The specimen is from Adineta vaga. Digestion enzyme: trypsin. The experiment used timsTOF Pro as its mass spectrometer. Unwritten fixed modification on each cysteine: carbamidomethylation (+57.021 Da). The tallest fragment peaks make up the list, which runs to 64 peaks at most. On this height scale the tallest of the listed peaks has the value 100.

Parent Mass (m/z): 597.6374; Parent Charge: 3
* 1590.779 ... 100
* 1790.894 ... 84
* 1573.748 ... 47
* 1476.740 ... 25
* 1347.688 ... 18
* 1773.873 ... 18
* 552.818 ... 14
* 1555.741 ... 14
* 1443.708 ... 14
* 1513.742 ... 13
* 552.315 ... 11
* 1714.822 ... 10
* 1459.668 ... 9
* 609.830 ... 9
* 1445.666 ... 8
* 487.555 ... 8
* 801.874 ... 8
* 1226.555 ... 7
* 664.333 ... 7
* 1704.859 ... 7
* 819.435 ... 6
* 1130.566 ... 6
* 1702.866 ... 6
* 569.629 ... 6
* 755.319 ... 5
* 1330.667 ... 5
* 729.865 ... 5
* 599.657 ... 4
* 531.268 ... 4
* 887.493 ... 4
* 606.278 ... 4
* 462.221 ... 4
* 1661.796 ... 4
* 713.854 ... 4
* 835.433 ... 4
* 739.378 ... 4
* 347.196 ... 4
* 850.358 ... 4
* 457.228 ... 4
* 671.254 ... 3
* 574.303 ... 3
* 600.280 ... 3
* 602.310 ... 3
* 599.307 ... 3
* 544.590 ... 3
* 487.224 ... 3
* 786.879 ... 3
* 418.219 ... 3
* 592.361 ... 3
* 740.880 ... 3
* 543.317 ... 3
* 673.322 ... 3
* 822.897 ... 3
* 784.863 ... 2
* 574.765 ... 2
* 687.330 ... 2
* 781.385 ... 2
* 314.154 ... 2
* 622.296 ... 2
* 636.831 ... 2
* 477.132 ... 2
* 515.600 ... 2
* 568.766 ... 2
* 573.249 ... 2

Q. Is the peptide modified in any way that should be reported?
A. Modifications to report: none.

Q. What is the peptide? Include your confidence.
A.
  SLNEEDKRPFIDEAK (0.99)

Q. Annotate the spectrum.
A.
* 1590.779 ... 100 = y13
* 1790.894 ... 84 = p
* 1573.748 ... 47 = b13
* 1476.740 ... 25 = y12
* 1347.688 ... 18 = y11
* 1773.873 ... 18 = unknown
* 552.818 ... 14 = y9^2+i
* 1555.741 ... 14 = b13-H2O
* 1443.708 ... 14 = unknown
* 1513.742 ... 13 = unknown
* 552.315 ... 11 = y9^2
* 1714.822 ... 10 = unknown
* 1459.668 ... 9 = unknown
* 609.830 ... 9 = y10^2
* 1445.666 ... 8 = unknown
* 487.555 ... 8 = unknown
* 801.874 ... 8 = unknown
* 1226.555 ... 7 = unknown
* 664.333 ... 7 = unknown
* 1704.859 ... 7 = unknown
* 819.435 ... 6 = y7
* 1130.566 ... 6 = unknown
* 1702.866 ... 6 = unknown
* 569.629 ... 6 = unknown
* 755.319 ... 5 = unknown
* 1330.667 ... 5 = y11-NH3
* 729.865 ... 5 = y12-H2O^2
* 599.657 ... 4 = unknown
* 531.268 ... 4 = unknown
* 887.493 ... 4 = unknown
* 606.278 ... 4 = unknown
* 462.221 ... 4 = y4
* 1661.796 ... 4 = unknown
* 713.854 ... 4 = b12-H2O^2
* 835.433 ... 4 = unknown
* 739.378 ... 4 = unknown
* 347.196 ... 4 = y3
* 850.358 ... 4 = unknown
* 457.228 ... 4 = unknown
* 671.254 ... 3 = b6-NH3
* 574.303 ... 3 = unknown
* 600.280 ... 3 = b10-NH3^2
* 602.310 ... 3 = unknown
* 599.307 ... 3 = unknown
* 544.590 ... 3 = unknown
* 487.224 ... 3 = unknown
* 786.879 ... 3 = y13-H2O^2
* 418.219 ... 3 = unknown
* 592.361 ... 3 = unknown
* 740.880 ... 3 = unknown
* 543.317 ... 3 = y9-H2O^2
* 673.322 ... 3 = int(PFIDEA)
* 822.897 ... 3 = b14^2
* 784.863 ... 2 = unknown
* 574.765 ... 2 = unknown
* 687.330 ... 2 = unknown
* 781.385 ... 2 = unknown
* 314.154 ... 2 = unknown
* 622.296 ... 2 = unknown
* 636.831 ... 2 = unknown
* 477.132 ... 2 = unknown
* 515.600 ... 2 = unknown
* 568.766 ... 2 = unknown
* 573.249 ... 2 = b5

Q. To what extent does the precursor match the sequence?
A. The theoretical value, m/z 597.6355, yields a relative error of +3.2 ppm.

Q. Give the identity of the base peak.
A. The ion observed at m/z 1590.779 is y13. It represents the last 13 residues (NEEDKRPFIDEAK), charge 1+.

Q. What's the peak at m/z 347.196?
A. The identity of the m/z 347.196 peak is y3: the last 3 residues (EAK), charge 1+.